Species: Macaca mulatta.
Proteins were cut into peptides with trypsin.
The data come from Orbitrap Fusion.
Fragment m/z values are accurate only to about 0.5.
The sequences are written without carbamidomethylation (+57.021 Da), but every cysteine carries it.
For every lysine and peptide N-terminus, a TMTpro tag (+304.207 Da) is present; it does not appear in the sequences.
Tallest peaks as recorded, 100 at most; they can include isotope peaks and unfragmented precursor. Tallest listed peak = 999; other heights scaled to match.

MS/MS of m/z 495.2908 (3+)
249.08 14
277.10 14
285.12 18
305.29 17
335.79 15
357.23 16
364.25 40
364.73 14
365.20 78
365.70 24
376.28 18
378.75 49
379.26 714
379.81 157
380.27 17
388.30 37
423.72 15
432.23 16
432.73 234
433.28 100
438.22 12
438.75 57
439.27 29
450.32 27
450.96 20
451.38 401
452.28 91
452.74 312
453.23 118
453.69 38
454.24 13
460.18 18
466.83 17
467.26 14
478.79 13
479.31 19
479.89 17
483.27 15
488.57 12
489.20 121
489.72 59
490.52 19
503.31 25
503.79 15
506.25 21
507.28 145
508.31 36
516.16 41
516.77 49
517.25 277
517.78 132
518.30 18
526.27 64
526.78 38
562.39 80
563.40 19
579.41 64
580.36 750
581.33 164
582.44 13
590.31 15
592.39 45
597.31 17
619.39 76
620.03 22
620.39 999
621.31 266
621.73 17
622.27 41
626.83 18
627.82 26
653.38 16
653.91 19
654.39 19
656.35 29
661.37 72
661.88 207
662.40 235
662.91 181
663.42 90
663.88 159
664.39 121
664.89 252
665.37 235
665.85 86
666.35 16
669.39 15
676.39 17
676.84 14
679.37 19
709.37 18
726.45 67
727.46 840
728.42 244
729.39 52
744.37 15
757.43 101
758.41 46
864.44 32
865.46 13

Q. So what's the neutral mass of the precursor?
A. 1482.851 Da, found by subtracting 1.00728 from the m/z and multiplying the difference by 3.

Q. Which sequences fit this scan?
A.
1. AMIHFEK	99%

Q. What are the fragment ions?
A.
b4++: 379.26
y4++: 432.73
y1+: 451.38
y1+ 13C: 452.28
b5++: 452.74
b2+: 507.28
b6++: 517.25
y2-H2O+: 562.39
y2-H2O+ 13C: 563.40
y2+: 580.36
y2+ 13C: 581.33
a3+: 592.39
b3+: 620.39
b3+ 13C: 621.31
y3+: 727.46
y3+ 13C: 728.42
b4+: 757.43
b4+ 13C: 758.41
y4+: 864.44
y4+ 13C: 865.46